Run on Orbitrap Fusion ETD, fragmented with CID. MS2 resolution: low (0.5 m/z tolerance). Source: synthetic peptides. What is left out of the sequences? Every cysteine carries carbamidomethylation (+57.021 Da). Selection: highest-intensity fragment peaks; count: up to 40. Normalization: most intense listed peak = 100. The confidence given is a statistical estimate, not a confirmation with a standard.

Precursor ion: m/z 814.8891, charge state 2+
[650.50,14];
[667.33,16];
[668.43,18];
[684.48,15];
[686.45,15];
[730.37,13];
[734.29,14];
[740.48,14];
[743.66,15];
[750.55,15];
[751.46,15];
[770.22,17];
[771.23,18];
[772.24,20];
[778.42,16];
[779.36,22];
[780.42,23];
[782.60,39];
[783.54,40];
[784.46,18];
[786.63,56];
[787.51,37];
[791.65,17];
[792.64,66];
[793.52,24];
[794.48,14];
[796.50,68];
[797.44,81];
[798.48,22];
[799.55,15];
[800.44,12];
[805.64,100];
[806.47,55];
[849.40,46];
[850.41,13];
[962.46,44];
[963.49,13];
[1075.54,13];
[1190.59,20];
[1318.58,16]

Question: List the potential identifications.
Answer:
  YFQDLLDEEESLK [very high, 99%]

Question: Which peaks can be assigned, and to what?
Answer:
m/z 667.33: b5
m/z 734.29: y6
m/z 780.42: b6
m/z 805.64: p-H2O++
m/z 849.40: y7
m/z 850.41: y7 13C
m/z 962.46: y8
m/z 963.49: y8 13C
m/z 1075.54: y9
m/z 1190.59: y10
m/z 1318.58: y11